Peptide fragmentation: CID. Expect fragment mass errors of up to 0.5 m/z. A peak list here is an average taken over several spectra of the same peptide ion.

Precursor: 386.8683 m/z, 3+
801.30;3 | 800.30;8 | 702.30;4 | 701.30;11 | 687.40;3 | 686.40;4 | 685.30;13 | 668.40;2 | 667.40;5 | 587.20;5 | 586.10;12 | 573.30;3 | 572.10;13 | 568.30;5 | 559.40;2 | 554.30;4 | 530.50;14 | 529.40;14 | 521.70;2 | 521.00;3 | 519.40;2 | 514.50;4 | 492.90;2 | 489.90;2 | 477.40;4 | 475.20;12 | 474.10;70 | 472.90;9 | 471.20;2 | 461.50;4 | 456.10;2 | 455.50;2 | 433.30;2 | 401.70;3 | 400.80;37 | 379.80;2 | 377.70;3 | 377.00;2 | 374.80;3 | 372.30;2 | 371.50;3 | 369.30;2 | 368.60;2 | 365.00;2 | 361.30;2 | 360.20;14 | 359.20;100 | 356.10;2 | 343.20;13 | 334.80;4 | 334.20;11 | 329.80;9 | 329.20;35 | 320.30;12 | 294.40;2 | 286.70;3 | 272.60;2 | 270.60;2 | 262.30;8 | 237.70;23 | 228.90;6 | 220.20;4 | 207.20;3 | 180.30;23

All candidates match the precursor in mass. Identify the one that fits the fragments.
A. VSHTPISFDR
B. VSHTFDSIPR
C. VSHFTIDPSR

C; VSHFTIDPSR. Matched b and y ions per candidate: 4 for A, 8 for B and 16 for C.

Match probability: 99%
Fragment matches: 359.20 y_3, 474.10 y_4, 400.80 b_7 2+, 237.70 y_4 2+, 180.30 y_3 2+, 360.20 y_3 isotope, 343.20 b_6 2+, 685.30 b_6, 572.10 b_5, 475.20 y_4 isotope, 334.20 b_6-H2O 2+, 800.30 b_7, 686.40 b_6 isotope, 286.70 b_5 2+, 801.30 b_7 isotope, 456.10 y_4-H2O, 471.20 b_4